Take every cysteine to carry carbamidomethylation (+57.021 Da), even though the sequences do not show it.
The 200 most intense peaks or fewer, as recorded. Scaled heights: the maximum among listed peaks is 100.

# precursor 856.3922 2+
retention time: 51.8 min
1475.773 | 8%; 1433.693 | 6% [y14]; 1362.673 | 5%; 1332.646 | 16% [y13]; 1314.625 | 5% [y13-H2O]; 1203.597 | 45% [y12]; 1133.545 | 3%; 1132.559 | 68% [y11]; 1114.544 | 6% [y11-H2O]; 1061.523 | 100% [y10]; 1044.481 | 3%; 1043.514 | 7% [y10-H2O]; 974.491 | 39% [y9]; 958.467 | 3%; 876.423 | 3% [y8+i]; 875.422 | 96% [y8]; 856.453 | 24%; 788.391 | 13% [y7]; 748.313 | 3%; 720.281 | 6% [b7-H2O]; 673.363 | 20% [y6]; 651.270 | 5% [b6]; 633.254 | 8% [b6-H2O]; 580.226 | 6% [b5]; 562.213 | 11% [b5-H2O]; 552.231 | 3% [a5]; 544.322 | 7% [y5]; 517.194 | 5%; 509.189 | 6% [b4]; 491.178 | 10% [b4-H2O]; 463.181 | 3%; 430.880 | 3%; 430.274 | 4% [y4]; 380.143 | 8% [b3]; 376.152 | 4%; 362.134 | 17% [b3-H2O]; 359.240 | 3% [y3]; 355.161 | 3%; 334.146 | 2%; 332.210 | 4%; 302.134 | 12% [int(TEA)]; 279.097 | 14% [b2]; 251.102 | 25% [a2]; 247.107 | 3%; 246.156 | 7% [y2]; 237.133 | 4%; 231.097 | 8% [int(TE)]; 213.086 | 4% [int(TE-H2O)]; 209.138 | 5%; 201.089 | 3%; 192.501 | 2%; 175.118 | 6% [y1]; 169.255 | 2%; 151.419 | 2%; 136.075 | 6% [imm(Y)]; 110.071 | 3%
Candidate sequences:
1. DYTEAASVSDENAIAR - 0.99
Mods: none
Theoretical neutral mass: 1710.7697 Da
Precursor error: +0.1 ppm
Taxon: Toxoplasma gondii

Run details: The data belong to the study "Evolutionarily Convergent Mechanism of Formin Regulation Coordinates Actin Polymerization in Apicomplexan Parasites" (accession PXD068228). Taxonomy: Toxoplasma gondii ME49. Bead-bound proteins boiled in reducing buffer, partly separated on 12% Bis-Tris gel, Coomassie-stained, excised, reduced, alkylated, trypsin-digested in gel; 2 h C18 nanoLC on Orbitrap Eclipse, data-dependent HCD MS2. Proteolysis was carried out with trypsin. Spectra from Orbitrap Eclipse.